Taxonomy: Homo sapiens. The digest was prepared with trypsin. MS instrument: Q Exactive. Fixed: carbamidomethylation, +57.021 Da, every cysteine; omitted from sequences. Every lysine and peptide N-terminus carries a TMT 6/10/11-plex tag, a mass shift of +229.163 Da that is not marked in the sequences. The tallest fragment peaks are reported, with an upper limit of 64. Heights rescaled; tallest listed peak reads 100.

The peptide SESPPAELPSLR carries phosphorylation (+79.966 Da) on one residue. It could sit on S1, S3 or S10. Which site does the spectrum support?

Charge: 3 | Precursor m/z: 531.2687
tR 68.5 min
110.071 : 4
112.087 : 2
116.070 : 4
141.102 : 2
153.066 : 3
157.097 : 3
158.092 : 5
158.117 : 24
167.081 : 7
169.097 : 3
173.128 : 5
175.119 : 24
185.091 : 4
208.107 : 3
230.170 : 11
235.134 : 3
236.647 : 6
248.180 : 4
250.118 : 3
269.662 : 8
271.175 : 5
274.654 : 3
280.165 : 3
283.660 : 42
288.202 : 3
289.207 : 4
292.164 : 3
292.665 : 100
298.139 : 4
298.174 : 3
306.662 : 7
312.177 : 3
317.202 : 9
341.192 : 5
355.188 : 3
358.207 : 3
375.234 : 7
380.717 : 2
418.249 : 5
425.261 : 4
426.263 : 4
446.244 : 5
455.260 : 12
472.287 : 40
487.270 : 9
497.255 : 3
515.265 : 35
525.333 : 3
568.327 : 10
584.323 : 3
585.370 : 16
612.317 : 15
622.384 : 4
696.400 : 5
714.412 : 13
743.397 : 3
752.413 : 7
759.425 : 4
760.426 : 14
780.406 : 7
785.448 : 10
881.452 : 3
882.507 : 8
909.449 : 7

Answer: S3 (SES(ph)PPAELPSLR). Judged by b1 at 317.202 and b2 at 446.244, the fit is to S3 and not to S1. It is S3, and not S10, that fits y4 at 472.287, y5 at 585.370 and y6 at 714.412.

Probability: 99%
Peak annotations: 175.119 = y1 +R, 288.202 = y2 +L, 375.234 = y3 +S, 472.287 = y4 +P, 236.647 = y4++, 585.370 = y5 +L, 714.412 = y6 +E, 785.448 = y7 +A, 882.507 = y8 +P, 317.202 = b1 +S, 446.244 = b2 +E, 158.092 = y1-NH3, 271.175 = y2-NH3, 358.207 = y3-NH3, 455.260 = y4-NH3, 696.400 = y6-H2O, 515.265 = b3-H3PO4, 612.317 = b4-H3PO4, 780.406 = b6-H3PO4, 909.449 = b7-H3PO4, 289.207 = a1, 418.249 = a2, 141.102 = internal PA-CO, 157.097 = internal PS-CO, 167.081 = internal PS-H2O, 169.097 = internal PA, 185.091 = internal PS, 280.165 = internal LPS-H2O, 298.139 = internal PAE, 298.174 = internal LPS, 112.087 = R-NH3 immonium, 230.170 = intact tag